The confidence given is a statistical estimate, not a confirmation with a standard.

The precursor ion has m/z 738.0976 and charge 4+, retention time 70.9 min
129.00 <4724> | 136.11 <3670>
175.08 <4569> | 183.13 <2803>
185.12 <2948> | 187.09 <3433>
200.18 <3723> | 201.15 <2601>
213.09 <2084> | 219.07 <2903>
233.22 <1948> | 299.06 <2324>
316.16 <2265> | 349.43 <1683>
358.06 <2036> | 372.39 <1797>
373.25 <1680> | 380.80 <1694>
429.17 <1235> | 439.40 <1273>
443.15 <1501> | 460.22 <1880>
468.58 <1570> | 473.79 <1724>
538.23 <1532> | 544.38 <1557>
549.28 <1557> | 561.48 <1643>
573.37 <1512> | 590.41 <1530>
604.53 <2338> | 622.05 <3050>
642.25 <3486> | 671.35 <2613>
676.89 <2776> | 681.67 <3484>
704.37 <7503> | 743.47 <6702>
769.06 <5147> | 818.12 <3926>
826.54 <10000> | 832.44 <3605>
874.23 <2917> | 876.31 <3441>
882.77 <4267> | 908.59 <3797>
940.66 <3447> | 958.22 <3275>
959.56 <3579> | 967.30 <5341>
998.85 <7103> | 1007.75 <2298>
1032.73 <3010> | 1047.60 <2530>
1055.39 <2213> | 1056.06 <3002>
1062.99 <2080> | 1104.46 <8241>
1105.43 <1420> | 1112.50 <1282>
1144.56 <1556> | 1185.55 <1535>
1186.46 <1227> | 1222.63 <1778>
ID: TDRTPATPDDDLDESLAAEESELRFR, firm
Modifications: none
Chemical formula: C122H193N35O50
Measured neutral mass: 2948.361 Da
Stretches of unproven order: T1-R3, T4-A6, E14-L16, A17-E19, E20-F25
Ions assigned:
175.08	y(1)
187.09	b(3)^2
372.39	b(7)^2
460.22	y(3)-H2O
573.37	y(4)-H2O
604.53	y(10)^2
642.25	b(6)
704.37	y(12)^2 or y(18)^3
743.47	b(7)
769.06	y(13)^2
826.54	y(14)^2
882.77	y(15)^2
940.66	y(16)^2
1007.75	b(19)^2
1055.39	y(18)^2
1062.99	b(20)-H2O^2
1104.46	y(19)^2
1185.55	b(11)
1186.46	b(11)+i

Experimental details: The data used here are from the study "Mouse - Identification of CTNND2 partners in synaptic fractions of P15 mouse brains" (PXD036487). The sample was prepared from Mus musculus. The study seeks binding partners of the synaptic protein CTNND2 (delta-catenin) in developing synapses. Synaptic membrane fractions from postnatal day 15 mouse brains were immunoprecipitated with an anti-CTNND2 antibody or control rabbit IgG, and the bound proteins were identified by LC-MS/MS. Sample details: strain: Swiss; material: brain synaptic membrane fraction; time: postnatal day 15. Digest: trypsin. Spectra were acquired by HCD fragmentation; the instrument was Orbitrap Fusion. The fragment scans are low resolution (about ±0.5 m/z).